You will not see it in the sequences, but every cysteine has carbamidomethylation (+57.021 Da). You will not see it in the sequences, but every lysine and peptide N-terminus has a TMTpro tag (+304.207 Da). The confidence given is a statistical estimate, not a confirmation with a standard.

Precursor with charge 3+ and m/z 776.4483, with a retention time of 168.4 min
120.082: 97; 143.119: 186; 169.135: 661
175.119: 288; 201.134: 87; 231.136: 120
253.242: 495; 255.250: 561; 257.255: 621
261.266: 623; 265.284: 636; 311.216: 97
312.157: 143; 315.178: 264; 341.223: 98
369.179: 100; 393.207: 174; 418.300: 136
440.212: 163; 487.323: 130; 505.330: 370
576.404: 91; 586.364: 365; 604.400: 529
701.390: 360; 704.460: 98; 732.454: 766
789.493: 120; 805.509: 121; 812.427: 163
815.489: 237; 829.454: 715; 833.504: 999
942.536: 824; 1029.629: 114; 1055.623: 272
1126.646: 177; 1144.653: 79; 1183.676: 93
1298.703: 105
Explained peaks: {"175.119": "y1", "586.364": "y5", "701.390": "y6", "829.454": "y7", "942.536": "y8", "1055.623": "y9", "1183.676": "y10", "1298.703": "y11", "418.300": "b1", "505.330": "b2", "604.400": "b3", "732.454": "b4", "833.504": "b5", "1029.629": "b7", "1144.653": "b8", "812.427": "y7-17", "487.323": "b2-18", "815.489": "b5-18", "1126.646": "b8-18", "576.404": "a3", "704.460": "a4", "805.509": "a5", "312.157": "int. PVD", "440.212": "int. PVDQ"}
Interpretation: ISVQTPVDQLLQDGLQLR
Assignment confidence: 0.99
Bond coverage: 13 of 17

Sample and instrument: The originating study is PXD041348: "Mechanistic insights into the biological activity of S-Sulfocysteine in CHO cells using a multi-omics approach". The sample material stems from Cricetulus griseus. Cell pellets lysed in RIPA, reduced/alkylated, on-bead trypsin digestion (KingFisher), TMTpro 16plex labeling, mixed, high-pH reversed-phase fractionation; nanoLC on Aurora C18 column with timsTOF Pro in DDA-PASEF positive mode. The sample: run type: fraction series; strain: CHO-K1 GS; material: cells; extract: tryptic peptides, high pH reversed-phase fraction; fraction: fraction 3. The sample was digested using trypsin. Spectrometer: timsTOF Pro.